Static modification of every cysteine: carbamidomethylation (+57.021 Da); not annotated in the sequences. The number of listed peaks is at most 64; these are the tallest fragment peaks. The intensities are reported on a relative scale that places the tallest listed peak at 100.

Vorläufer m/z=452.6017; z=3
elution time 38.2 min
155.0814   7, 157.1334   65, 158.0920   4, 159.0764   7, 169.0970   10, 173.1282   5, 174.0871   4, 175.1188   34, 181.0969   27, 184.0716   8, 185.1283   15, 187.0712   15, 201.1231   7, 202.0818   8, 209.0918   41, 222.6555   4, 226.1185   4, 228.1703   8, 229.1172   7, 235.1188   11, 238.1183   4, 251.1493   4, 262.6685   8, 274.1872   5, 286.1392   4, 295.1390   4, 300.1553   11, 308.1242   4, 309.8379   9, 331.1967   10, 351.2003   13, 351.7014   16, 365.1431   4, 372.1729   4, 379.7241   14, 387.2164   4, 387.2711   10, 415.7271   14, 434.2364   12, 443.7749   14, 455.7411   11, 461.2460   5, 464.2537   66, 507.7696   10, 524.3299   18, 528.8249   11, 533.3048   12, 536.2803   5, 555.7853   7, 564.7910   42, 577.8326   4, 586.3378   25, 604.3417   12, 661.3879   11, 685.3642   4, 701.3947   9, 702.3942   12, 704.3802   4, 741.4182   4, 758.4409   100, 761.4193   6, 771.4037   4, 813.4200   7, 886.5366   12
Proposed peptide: ALDAVKPHHIVR
How sure: 99%
Also possible: n/a
Modifications: none | Elemental formula: C61H102N20O15 | Monoisotopic mass: 1354.7834 Da | Matched intensity: 51% | Cleavages seen: 9 of 11 | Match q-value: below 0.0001 | Protein match: Glucose-6-phosphate 1-dehydrogenase (zwf-1, Q5LRS7) | Protein positions: 270-281 | Neutral mass: 1354.783 Da
Fragment annotation: a2 = 157.1334, y1-NH3 = 158.0920, internal-DA-CO = 159.0764, y1 = 175.1188, b2 = 185.1283, internal-DA = 187.0712, internal-LD-CO = 201.1231, internal-VK = 228.1703, internal-LD = 229.1172, internal-PH = 235.1188, internal-HI = 251.1493, y4(2+) = 262.6685, y2 = 274.1872, internal-DAV = 286.1392, b3 = 300.1553, y5(2+) = 331.1967, y6(2+) = 379.7241, y3 = 387.2711, y7(2+) = 443.7749, y4 = 524.3299, y9(2+) = 528.8249, y10(2+) = 586.3378, y5 = 661.3879, y6-NH3 = 741.4182, y6 = 758.4409, y7 = 886.5366

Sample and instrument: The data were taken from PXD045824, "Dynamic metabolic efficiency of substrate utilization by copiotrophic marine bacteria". The study covers Alteromonas macleodii and Ruegeria pomeroyi DSS-3. Experimental condition: strain: DSS-3; material: cells; medium: glucose + acetate. enzyme=trypsin. The experiment used Orbitrap Fusion as its mass spectrometer.